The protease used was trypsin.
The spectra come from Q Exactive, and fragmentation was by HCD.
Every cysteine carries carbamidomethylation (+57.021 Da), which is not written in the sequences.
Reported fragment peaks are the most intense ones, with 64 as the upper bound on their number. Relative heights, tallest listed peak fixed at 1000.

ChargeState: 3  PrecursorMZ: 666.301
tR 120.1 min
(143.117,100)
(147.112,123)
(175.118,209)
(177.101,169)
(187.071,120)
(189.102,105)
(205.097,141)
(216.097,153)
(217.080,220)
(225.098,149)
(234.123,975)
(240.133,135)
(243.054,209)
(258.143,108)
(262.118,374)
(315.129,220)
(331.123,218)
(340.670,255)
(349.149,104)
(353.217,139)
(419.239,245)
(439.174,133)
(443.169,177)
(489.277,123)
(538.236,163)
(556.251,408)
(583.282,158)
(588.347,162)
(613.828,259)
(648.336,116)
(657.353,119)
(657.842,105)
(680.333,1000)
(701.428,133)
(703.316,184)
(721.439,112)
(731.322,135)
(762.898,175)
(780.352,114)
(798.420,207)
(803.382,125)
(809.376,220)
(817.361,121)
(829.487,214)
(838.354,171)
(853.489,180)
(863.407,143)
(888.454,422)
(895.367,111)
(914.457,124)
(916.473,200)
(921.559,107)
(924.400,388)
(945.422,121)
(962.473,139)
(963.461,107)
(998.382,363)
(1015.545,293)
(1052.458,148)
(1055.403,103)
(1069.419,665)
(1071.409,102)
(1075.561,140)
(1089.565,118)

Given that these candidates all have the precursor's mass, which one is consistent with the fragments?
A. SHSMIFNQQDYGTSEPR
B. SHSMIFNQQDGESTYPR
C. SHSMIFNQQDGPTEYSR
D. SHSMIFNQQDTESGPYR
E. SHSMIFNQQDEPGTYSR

The answer is E. Matches among the b and y ions: 10 for A, 10 for B, 10 for C, 10 for D and 13 for E.

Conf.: 0.99
Peak annotations:
y6	680.333
b5	556.251
y8	924.400
y6²⁺	340.670
y7	809.376
y1	175.118
b6	703.316
b4	443.169
y5	583.282
b2	225.098
y9	1052.458
b8	945.422
b7	817.361